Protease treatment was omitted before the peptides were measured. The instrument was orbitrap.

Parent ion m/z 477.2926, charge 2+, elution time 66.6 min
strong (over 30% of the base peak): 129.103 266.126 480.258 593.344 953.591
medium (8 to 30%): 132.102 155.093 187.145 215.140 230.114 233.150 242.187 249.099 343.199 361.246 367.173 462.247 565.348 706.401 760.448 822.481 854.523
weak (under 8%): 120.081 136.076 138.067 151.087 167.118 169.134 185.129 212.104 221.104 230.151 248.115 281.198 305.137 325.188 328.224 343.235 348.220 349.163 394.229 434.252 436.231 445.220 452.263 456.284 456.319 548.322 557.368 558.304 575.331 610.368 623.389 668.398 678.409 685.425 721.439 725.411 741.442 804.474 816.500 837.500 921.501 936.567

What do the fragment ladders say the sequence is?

The precursor has m/z 477.2926 and charge 2+, which gives a neutral mass of 952.571 Da.

The y series goes from the C-terminus, and its starting value is water plus a proton (19.018):
y1 132.102: +113.084 = L/I
y2 233.150: +101.048 = T
y3 361.246: +128.096 = K
Step from the last y ion to MH+: 592.33 = a gap (residues unknown)

Here is the b series, read from the N-terminus and starting from a proton (1.007):
b2 266.126: +265.119 = a gap (could be H + Q, in either order)
b3 367.173: +101.047 = T
b4 480.258: +113.085 = L/I
b5 593.344: +113.086 = L/I
b6 721.439: +128.095 = K
b7 822.481: +101.042 = T
Remaining mass between the last b ion and MH+ - H2O: 113.09 = L/I

So far the sequence reads [265.119 Da]TLLKTL, with masses in place of the unread parts. Read L as L or I.

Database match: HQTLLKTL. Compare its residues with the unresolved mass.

HQ accounts for the 265.119 gap (calc. 265.117).
Calculated mass 952.571 Da; observed 952.571 Da.

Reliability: near certain
Fragment annotation: 132.102 y1, 212.104 int. QT-H2O, 215.140 y2-H2O, 230.114 int. QT, 230.151 int. KT, 233.150 y2, 242.187 int. LK, 248.115 b2-H2O, 249.099 b2-NH3, 266.126 b2, 325.188 int. QTL-H2O, 328.224 int. TLL, 343.199 int. QTL, 343.235 y3-H2O, 349.163 b3-H2O, 361.246 y3, 367.173 b3, 452.263 a4, 456.284 int. QTLL, 456.319 y4-H2O, 462.247 b4-H2O, 480.258 b4, 565.348 a5, 575.331 b5-H2O, 593.344 b5, 721.439 b6, 804.474 b7-H2O, 822.481 b7